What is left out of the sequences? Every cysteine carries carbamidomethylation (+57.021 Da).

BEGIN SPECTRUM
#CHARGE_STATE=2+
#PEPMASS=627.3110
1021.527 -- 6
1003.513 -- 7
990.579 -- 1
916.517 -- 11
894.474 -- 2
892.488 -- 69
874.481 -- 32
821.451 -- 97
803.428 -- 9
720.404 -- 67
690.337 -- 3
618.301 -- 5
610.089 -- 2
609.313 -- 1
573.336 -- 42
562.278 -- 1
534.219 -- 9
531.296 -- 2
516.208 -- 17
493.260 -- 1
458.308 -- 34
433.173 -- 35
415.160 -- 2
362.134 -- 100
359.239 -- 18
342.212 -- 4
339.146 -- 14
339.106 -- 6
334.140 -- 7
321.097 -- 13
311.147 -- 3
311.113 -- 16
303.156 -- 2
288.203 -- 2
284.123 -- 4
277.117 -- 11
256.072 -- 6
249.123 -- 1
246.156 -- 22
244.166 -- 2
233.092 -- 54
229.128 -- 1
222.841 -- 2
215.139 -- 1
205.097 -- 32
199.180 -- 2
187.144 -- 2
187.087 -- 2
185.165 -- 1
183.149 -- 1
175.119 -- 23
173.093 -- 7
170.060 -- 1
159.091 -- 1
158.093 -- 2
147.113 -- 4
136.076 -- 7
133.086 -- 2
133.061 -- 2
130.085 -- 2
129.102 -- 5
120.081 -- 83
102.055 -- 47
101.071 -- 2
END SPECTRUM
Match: (fo)-GFEATFDVLAR - 0.90
Modifications: formylation on the N-terminus
Chemical formula: C57H84N14O18
Precursor error: -1.1 ppm
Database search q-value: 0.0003
Observed mass: 1252.607 Da
Residues the ladder does not order: G1-F2
Fragment assignments:
b3: 362.134
y7: 821.451
immonium F: 120.081
y8: 892.488
y6: 720.404
b2: 233.092
immonium E: 102.055
y5: 573.336
b4: 433.173
y4: 458.308
a2: 205.097
y8-H2O: 874.481
y1: 175.119
y2: 246.156
y3: 359.239
b5-H2O: 516.208
int FE: 277.117
b5: 534.219
a3: 334.140
y9-H2O: 1003.513
int AT: 173.093
y9: 1021.527
prec-H2O(2+): 618.301
y3-NH3: 342.212
y1-NH3: 158.093
b4-H2O: 415.160
int TF: 249.123
y2-NH3: 229.128

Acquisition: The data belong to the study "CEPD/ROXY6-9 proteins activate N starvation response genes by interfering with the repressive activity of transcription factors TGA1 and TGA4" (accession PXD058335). Sampled organism(s): Arabidopsis thaliana. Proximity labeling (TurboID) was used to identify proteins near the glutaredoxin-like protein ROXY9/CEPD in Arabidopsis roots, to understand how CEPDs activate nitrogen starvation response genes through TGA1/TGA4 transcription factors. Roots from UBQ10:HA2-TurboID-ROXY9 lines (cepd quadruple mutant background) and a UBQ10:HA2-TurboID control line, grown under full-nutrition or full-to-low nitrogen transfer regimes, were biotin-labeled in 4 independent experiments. Sample details: strain: Col-0; material: root; treatment: biotin 150 µM, 1 h; extract: streptavidin pull-down of biotinylated proteins. Proteolysis: trypsin. The spectra were recorded on Q Exactive HF. These are deconvoluted peaks, so an ion of higher charge, the precursor included, can appear at its 1+ m/z.